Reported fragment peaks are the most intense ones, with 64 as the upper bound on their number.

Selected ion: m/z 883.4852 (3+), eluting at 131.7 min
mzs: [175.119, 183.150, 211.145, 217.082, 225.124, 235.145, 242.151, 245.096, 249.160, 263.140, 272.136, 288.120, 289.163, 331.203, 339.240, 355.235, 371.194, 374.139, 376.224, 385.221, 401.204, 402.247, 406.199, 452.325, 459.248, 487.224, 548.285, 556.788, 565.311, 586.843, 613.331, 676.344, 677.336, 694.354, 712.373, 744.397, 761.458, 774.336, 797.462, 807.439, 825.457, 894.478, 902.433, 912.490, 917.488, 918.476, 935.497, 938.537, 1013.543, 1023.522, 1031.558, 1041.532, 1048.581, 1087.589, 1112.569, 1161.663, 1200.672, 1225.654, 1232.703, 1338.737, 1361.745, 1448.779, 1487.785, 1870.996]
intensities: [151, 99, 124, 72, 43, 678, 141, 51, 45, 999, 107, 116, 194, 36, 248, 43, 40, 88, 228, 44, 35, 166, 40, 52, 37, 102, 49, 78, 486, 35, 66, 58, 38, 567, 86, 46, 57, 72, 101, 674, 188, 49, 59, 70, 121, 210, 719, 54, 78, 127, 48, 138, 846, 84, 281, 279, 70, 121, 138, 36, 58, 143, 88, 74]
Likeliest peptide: VYLPLKPM[+15.9949]EISEAILQLEYLNR 99%
Modified residues: oxidation on M8; Elemental formula: C122H198N28O35S; Calculated monoisotopic mass: 2647.4295 Da; Explained intensity: 83%; Cleavages seen: 15 of 21; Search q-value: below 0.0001; Source protein: Ribosome hibernation promoting factor (raiA, D5RD85); Protein positions: 131-152; Taxon: Fusobacterium nucleatum
Fragment matches:
263.140  b2+
1048.581  y8+
935.497  y7+
235.145  a2+
807.439  y6+
694.354  y5+
565.311  y4+
1161.663  y9+
339.240  int. PLK
376.224  b3+
918.476  y7-NH3+
289.163  y2+
402.247  y3+
175.119  y1+
1448.779  y12+
242.151  int. LQ
1232.703  y10+
211.145  int. LP
917.488  y7-H2O+
288.120  int. SEA
272.136  y2-NH3+
487.224  int. PM[+15.9949]EI
183.150  int. LP-CO
1487.785  b13+
374.139  int. PM[+15.9949]E
712.373  int. PLKPM[+15.9949]E
1087.589  b9+
1870.996  y16-CH4SO+
217.082  int. SE
1200.672  b10+
1361.745  y11+
676.344  y5-H2O+
452.325  int. LPLK
245.096  int. PM[+15.9949]
548.285  y4-NH3+
1031.558  y8-NH3+
744.397  b13++
385.221  y3-NH3+
355.235  int. ILQ
406.199  int. LEY
371.194  int. QLE
459.248  y7-H2O++
401.204  int. ISEA

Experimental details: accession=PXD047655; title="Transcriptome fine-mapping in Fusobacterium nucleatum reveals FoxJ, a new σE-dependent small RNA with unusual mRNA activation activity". Sample organism: Fusobacterium nucleatum subsp. nucleatum ATCC 23726. Conditions of this sample: strain: ATCC 23726; material: cells; genome: NZ_CP028109.1. The proteins had been digested by trypsin. MS instrument: Orbitrap Fusion | fragmentation: HCD.